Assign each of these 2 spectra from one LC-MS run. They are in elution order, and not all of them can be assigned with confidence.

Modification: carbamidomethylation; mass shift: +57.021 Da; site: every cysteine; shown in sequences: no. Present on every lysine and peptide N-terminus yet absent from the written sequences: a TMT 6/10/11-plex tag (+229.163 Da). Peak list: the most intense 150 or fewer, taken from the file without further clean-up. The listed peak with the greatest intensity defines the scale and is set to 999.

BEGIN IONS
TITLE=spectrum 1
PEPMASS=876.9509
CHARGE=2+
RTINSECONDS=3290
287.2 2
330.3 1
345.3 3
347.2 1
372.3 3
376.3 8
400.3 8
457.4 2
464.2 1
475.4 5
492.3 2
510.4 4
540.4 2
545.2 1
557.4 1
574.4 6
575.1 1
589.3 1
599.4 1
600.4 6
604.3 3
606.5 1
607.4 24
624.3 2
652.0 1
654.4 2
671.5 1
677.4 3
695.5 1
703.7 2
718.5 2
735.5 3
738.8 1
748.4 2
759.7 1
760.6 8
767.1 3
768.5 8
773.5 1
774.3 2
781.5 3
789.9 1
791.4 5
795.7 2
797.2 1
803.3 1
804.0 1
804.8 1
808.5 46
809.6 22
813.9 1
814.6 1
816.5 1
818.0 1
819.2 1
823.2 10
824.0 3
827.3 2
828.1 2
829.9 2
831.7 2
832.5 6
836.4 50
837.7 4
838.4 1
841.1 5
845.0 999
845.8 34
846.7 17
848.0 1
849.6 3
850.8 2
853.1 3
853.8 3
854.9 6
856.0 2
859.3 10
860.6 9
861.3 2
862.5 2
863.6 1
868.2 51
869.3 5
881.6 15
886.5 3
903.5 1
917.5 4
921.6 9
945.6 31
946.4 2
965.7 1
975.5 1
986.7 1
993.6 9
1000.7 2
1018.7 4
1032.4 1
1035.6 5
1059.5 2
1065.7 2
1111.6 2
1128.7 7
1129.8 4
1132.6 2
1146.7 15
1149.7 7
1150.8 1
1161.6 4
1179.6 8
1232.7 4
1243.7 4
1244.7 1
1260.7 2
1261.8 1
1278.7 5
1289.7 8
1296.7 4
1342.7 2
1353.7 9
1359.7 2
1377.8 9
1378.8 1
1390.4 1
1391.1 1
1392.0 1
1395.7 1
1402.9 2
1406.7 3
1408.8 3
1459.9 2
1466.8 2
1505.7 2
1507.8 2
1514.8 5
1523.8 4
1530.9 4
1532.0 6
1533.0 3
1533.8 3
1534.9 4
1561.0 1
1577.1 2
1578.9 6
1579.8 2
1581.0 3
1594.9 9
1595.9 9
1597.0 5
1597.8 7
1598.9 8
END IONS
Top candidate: GLGM(+15.99)NNLPSNYTAR
Certainty: 60%
Peak assignments: 607.4 [y5-NH3]; 808.5 [y7]; 809.6 [y7 iso1]; 868.2 [prec-H2O 2+]; 945.6 [b7]; 946.4 [b7 iso1]

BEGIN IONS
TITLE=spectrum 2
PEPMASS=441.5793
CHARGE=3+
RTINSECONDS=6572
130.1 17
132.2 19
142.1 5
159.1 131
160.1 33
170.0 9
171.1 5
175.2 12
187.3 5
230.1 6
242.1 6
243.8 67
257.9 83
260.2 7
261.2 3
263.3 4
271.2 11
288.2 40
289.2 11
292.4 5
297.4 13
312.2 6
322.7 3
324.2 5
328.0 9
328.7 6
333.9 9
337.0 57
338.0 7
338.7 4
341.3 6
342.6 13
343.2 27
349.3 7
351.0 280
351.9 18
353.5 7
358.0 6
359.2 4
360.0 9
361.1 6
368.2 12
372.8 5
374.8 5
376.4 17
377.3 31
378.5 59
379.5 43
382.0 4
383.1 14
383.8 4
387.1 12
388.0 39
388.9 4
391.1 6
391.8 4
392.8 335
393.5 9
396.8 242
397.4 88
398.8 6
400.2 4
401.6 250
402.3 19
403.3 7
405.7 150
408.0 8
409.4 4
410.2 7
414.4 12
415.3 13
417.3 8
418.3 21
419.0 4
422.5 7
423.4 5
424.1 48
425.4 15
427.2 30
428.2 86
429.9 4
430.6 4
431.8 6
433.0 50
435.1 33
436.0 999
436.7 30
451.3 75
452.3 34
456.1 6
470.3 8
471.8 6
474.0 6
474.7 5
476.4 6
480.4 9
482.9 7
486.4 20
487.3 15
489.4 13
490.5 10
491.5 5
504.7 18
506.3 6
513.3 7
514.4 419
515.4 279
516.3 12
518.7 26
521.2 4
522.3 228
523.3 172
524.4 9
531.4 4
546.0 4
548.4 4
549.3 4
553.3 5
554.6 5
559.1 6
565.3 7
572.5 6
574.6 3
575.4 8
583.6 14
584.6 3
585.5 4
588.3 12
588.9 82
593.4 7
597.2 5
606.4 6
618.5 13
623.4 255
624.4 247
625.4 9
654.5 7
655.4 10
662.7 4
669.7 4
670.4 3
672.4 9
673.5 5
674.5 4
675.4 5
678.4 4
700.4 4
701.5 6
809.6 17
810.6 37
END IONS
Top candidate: FHWTAYLR
Certainty: 99%
Modified residues: only the fixed ones
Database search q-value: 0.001
Order taken from the database: L7-R8
Peak assignments: 159.1 [imm(W)]; 257.9 [b2 2+]; 288.2 [y2]; 351.0 [b3 2+]; 377.3 [b1]; 401.6 [b4 2+]; 405.7 [y6 2+]; 436.0 [prec-H2O 3+]; 451.3 [y3]; 486.4 [a2]; 514.4 [b2]; 522.3 [y4]; 623.4 [y5]

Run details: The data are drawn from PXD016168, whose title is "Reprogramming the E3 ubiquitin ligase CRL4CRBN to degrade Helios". Derived from Homo sapiens. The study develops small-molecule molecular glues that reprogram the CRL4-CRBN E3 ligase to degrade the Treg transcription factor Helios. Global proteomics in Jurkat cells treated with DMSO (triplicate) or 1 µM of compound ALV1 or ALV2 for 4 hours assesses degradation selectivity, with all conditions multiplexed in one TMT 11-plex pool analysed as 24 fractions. Experimental condition: run type: fraction series; strain: Jurkat; material: cells; health: T-cell acute lymphoblastic leukemia cell line; time: 4 hours; tmt channels: vehicle (DMSO) x3, ALV1 1 µM, ALV2 1 µM; fraction: 18. The digestion used trypsin. The peptide ions were fragmented by CID; the mass spectrometer was Orbitrap Fusion Lumos. Fragment m/z values are accurate only to about 0.5.